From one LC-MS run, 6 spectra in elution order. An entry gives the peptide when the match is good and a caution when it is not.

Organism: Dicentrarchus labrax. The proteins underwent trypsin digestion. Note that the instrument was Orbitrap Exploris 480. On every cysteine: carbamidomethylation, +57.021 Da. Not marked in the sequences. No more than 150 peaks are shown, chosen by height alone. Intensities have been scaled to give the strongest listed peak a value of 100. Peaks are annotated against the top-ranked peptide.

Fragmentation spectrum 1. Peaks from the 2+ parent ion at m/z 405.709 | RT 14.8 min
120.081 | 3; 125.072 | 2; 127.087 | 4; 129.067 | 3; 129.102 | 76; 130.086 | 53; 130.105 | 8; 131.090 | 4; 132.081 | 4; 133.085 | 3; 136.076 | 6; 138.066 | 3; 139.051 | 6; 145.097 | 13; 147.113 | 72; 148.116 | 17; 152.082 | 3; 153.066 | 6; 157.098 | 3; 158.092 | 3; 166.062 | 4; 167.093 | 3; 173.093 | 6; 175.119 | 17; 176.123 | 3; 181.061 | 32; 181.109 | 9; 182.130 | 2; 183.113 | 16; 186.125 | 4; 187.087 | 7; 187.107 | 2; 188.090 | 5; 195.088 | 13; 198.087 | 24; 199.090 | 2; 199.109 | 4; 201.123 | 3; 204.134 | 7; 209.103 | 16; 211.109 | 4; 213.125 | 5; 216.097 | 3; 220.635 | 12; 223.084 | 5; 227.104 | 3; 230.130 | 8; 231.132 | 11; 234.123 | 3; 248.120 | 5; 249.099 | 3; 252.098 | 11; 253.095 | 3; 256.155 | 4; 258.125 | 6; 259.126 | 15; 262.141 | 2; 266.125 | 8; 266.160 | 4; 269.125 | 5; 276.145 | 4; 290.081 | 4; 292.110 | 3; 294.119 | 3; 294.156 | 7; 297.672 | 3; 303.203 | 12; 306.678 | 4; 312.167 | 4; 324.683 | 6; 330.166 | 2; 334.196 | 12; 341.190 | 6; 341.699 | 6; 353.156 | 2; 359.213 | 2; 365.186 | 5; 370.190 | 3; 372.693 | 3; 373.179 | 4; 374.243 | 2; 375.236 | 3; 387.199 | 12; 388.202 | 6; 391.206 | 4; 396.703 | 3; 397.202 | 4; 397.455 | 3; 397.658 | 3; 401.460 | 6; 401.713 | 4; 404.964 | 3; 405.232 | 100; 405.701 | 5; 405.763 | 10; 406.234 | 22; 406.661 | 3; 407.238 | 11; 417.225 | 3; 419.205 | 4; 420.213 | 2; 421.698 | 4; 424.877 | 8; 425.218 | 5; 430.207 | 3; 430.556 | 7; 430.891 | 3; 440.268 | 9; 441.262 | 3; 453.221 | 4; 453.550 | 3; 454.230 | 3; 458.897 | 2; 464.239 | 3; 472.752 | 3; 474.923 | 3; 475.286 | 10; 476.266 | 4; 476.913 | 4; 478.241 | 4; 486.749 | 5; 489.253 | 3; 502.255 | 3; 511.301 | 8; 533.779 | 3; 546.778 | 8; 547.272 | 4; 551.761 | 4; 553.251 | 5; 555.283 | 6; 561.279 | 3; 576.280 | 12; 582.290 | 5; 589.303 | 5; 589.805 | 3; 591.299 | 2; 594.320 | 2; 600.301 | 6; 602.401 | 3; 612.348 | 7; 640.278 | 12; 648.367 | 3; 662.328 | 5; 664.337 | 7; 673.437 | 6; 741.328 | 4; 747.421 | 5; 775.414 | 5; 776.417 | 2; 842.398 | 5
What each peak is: -
Proposed sequence: no confident match

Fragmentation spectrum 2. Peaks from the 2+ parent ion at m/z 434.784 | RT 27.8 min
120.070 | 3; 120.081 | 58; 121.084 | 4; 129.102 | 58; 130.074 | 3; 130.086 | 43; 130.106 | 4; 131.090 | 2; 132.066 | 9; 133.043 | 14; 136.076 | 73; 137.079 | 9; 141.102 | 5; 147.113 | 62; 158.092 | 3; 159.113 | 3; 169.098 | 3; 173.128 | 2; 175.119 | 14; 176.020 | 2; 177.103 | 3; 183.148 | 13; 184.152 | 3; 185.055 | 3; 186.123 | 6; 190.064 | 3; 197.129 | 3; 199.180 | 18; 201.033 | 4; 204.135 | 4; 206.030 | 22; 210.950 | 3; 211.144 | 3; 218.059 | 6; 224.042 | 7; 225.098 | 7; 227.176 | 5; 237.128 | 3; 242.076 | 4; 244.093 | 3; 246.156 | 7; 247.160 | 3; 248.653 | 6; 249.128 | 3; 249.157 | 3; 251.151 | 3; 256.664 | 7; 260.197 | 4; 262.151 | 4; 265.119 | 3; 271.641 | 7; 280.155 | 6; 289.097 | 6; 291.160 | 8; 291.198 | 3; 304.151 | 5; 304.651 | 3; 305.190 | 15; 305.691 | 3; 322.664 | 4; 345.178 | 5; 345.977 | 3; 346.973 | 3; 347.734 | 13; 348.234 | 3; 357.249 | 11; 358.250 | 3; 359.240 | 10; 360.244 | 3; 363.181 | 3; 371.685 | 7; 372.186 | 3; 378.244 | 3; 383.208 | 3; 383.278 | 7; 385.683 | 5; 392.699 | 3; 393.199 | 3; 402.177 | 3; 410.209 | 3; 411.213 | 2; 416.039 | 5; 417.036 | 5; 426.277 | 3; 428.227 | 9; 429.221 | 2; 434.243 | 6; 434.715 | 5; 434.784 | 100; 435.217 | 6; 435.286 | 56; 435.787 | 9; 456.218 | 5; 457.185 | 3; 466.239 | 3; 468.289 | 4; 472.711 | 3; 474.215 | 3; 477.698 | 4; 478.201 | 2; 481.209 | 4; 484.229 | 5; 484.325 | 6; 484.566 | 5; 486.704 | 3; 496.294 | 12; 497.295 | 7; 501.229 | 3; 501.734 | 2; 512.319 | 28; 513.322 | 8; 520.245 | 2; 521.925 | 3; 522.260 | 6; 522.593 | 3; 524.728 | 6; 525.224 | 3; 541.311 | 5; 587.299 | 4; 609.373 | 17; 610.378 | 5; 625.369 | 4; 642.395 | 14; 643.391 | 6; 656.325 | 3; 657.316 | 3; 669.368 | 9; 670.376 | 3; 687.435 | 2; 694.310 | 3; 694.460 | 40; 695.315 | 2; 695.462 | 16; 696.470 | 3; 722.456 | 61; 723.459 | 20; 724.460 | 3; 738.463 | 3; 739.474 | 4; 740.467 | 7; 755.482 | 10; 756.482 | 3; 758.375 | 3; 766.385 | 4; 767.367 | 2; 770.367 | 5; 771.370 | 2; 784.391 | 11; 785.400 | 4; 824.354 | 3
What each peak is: -
Proposed sequence: none found

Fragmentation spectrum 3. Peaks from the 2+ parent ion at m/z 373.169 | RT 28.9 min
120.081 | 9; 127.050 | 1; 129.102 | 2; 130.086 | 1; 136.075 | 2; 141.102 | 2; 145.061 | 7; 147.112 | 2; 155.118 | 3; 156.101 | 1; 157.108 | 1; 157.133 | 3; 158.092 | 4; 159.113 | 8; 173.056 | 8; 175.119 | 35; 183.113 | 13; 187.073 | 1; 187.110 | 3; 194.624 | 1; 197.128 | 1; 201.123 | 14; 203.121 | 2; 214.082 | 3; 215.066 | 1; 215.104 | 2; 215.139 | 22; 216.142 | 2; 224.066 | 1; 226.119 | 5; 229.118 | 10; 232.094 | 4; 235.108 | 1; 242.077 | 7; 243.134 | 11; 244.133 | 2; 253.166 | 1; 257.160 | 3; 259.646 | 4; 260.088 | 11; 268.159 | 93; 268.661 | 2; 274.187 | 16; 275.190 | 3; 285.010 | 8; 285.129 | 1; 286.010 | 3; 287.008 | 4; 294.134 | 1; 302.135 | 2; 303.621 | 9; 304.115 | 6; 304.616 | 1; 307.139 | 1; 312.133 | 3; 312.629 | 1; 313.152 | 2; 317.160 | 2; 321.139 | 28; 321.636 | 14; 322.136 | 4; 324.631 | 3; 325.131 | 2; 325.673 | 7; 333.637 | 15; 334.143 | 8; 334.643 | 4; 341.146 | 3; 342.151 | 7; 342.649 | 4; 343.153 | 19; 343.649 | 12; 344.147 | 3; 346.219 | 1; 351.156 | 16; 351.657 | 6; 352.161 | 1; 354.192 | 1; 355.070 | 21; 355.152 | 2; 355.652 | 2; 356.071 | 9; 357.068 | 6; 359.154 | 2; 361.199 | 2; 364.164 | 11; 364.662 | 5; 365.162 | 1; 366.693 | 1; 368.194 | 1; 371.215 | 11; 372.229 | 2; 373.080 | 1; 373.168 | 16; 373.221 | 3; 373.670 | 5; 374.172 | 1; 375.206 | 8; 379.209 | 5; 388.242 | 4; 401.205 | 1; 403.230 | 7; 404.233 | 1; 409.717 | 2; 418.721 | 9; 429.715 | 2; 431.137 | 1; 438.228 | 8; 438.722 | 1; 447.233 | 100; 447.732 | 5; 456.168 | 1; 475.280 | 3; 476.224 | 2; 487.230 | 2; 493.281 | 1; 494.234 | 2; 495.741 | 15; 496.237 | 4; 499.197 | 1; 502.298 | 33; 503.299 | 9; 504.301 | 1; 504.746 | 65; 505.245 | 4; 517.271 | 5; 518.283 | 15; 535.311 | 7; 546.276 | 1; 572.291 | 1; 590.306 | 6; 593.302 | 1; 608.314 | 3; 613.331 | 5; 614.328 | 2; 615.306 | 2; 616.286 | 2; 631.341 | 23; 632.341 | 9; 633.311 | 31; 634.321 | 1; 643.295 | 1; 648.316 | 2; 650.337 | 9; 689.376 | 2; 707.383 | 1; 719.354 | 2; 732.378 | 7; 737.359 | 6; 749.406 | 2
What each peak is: -
Proposed sequence: no peptide assigned

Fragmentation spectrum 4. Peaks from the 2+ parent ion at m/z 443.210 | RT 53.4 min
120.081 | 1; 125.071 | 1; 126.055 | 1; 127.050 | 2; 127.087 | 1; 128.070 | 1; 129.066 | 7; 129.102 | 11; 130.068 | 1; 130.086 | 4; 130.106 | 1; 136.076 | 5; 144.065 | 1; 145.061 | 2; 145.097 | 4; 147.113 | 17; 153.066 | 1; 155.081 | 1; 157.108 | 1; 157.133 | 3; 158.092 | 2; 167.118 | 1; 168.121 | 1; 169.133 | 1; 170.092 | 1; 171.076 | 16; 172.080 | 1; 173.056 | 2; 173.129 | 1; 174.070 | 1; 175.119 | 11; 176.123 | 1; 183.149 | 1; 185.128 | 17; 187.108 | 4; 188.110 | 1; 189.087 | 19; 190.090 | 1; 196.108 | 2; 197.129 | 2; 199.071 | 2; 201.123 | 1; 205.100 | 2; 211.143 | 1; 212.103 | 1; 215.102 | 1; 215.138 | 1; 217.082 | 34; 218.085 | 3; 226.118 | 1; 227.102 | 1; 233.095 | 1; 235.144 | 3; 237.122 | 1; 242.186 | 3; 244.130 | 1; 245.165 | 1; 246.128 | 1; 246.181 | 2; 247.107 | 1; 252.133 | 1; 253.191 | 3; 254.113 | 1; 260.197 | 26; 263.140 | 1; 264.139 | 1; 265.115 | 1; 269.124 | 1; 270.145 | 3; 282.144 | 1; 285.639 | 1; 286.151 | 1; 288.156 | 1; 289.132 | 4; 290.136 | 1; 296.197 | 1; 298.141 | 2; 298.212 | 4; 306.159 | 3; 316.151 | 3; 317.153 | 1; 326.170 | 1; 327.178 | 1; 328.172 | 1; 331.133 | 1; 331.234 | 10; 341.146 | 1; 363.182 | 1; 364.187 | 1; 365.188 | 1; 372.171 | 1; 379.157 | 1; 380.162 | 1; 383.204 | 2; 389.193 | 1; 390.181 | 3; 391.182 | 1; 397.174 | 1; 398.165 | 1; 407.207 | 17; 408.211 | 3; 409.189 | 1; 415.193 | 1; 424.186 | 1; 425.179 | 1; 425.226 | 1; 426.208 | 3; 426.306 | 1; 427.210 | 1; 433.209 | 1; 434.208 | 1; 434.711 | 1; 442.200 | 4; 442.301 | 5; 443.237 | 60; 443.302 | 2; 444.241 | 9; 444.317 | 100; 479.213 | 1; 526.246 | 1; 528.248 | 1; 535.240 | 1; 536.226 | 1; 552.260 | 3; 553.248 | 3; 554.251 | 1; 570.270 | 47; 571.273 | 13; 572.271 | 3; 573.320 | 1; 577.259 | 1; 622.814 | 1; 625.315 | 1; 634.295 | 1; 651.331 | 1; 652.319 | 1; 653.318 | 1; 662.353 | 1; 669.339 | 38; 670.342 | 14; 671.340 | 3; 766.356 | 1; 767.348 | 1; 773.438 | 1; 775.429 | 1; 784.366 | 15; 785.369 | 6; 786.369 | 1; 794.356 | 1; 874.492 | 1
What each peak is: -
Proposed sequence: no peptide assigned

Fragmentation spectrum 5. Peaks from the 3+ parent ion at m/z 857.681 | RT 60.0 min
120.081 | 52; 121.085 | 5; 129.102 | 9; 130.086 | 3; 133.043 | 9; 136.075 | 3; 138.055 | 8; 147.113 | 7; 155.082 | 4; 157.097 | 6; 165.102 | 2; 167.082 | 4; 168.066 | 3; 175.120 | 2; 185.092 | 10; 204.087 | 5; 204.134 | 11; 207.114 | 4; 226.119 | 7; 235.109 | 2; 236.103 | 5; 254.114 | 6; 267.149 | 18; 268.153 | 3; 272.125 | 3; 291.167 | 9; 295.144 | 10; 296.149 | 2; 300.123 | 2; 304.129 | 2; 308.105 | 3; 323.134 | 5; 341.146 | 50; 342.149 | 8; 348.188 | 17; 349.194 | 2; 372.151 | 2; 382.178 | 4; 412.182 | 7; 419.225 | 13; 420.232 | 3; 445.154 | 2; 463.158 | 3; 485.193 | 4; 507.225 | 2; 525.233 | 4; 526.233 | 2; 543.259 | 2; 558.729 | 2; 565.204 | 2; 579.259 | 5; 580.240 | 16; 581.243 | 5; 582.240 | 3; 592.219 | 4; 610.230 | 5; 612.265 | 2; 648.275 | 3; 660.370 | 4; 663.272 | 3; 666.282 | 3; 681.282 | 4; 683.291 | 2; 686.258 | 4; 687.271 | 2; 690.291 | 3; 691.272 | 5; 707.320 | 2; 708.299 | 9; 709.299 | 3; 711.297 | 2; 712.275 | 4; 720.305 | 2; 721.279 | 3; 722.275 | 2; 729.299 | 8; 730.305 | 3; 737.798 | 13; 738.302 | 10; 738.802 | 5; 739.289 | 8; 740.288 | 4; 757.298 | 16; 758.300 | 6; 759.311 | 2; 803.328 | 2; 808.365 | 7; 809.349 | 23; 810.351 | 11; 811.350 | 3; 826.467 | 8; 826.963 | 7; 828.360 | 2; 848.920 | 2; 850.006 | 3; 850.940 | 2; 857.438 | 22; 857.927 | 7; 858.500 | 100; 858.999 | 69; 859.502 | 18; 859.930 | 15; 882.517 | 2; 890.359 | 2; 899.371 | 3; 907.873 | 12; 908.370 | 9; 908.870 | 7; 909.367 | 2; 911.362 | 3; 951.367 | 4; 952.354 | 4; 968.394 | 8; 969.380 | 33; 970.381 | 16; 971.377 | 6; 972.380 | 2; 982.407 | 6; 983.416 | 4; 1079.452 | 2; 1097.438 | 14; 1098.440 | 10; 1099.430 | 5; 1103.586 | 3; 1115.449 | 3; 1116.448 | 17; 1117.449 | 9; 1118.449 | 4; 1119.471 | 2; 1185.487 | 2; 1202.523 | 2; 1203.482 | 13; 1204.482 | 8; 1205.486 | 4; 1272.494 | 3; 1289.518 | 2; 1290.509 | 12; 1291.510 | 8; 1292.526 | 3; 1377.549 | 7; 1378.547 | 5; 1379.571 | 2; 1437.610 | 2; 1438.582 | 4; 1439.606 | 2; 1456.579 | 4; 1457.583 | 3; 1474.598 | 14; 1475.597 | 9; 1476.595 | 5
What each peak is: -
Proposed sequence: no peptide assigned
Part of the spectrum fits: FFSSGCAPGADPSSSFCTQCAGSGK [z=3] - y1 147.113, y2 204.134, y3 291.167, b2 295.144, y4 348.188, b3 382.178, y5 419.225, b5 526.233, y6 579.259, b6 686.258, b7 757.298, y8 808.365, y9 968.394, b10 982.407, b11 1097.438, y12 1289.518

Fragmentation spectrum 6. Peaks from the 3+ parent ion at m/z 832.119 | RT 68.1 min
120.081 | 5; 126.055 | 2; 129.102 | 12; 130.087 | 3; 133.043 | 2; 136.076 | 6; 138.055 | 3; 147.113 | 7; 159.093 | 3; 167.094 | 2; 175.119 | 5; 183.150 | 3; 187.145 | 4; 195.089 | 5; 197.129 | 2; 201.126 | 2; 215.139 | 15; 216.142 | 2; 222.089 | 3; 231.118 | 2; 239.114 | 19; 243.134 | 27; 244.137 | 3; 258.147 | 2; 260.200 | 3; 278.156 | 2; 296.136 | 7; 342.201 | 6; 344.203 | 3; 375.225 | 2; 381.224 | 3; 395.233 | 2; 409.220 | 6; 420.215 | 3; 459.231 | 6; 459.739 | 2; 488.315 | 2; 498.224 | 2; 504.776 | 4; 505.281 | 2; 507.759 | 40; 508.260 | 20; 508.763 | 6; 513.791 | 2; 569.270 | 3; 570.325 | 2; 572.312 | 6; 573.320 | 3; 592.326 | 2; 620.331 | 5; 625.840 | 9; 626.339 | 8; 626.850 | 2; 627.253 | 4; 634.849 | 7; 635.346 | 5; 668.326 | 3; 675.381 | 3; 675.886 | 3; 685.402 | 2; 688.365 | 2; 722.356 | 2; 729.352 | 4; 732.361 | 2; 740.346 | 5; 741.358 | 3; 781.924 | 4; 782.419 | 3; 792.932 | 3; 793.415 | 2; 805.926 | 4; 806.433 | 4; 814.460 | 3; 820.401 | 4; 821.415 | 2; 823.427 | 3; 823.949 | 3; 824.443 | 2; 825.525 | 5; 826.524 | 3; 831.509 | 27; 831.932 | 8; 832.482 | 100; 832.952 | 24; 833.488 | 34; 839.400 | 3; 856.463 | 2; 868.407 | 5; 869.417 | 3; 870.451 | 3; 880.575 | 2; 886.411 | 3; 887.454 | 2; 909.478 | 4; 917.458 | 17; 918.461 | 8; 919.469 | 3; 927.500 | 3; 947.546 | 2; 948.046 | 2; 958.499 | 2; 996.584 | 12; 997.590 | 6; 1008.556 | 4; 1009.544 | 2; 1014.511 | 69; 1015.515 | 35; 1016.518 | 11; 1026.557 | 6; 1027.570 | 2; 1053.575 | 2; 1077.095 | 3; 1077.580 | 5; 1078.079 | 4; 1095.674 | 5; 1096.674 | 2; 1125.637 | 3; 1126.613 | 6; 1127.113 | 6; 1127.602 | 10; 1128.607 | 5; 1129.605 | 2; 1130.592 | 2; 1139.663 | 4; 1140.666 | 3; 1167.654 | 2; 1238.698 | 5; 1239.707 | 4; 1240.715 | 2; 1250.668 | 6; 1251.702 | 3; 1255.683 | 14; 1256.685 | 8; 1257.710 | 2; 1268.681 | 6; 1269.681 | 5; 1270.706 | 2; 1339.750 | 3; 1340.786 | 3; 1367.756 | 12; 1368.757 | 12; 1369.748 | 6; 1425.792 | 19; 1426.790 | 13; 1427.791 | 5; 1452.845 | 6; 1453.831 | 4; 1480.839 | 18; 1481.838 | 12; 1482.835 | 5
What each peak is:
y1 +K 147.113
y8 1014.511
y8 2+ 507.759
y9 +I 1127.602
b2 +IT 215.139
b10 1026.557
b10 2+ 513.791
b11 +L 1139.663
b11 2+ 570.325
b13 +DI 1367.756
b14 +I 1480.839
b15 2+ +F 814.460
b18 2+ +KDF 1009.544
y1-H2O 129.102
y1-NH3 130.087
b2-H2O 197.129
b10-H2O 1008.556
b10-H2O 2+ 504.776
b13-H2O 2+ 675.381
b17-NH3 2+ 927.500
a2 187.145
a14 1452.845
int(ILD) 342.201
immonium F 120.081
immonium C(cam) 133.043
b2 isotope 216.142
b10-H2O 2+ isotope 505.281
y8 2+ isotope 508.260
y8 2+ 2nd isotope 508.763
b13-H2O 2+ isotope 675.886
y8 isotope 1015.515
y8 2nd isotope 1016.518
y9 isotope 1128.607
y9 2nd isotope 1129.605
b11 isotope 1140.666
b13 isotope 1368.757
b14 isotope 1481.838
b14 2nd isotope 1482.835
Proposed sequence: ITGRVGAEEILDIIFKDFCIGK
Confidence: favoured